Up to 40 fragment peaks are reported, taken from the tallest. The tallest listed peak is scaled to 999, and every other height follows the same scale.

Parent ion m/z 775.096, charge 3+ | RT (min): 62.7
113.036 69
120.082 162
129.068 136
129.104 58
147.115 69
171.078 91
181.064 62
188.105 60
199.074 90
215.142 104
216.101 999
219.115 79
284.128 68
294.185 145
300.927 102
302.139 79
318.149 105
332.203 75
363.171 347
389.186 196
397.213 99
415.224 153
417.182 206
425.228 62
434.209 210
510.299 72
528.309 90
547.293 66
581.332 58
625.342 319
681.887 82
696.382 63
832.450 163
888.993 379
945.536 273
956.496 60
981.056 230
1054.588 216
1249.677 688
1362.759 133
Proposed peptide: TNFAIIDSVIPDKNVASLMFK (0.99)
Modified residues: none | Chemical formula: C106H171N25O31S | Monoisotopic mass: 2322.2294 Da | Intensity explained: 83% | Bonds covered: 12 of 20 | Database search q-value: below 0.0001 | Observed mass: 2322.266 Da
Fragment assignments: 216.101 [b2]; 1249.677 [y11]; 888.993 [y16^2]; 363.171 [b3]; 625.342 [y5]; 945.536 [y17^2]; 981.056 [y18^2]; 1054.588 [y19^2]; 434.209 [b4]; 417.182 [b4-NH3]; 832.450 [y15^2]; 120.082 [Imm-F]; 415.224 [internal IDSV]; 294.185 [y2]; 1362.759 [y12]; 199.074 [b2-NH3]; 681.887 [y12^2]; 219.115 [internal FA]; 302.139 [internal DSV]; 332.203 [internal FAI]; 510.299 [y9-H2O^2]; 147.115 [y1]; 284.128 [internal DSV-H2O]; 547.293 [b5]; 696.382 [y6]; 425.228 [y3]; 188.105 [a2]; 129.104 [y1-H2O]

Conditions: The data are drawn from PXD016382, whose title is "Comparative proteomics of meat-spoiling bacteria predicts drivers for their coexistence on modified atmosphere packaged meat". Sample conditions: material: bacterial cells; medium: meat simulation medium; time: exponential growth phase. The peptides result from digestion with trypsin. Instrument used: Q Exactive HF-X. Fragmentation used: HCD.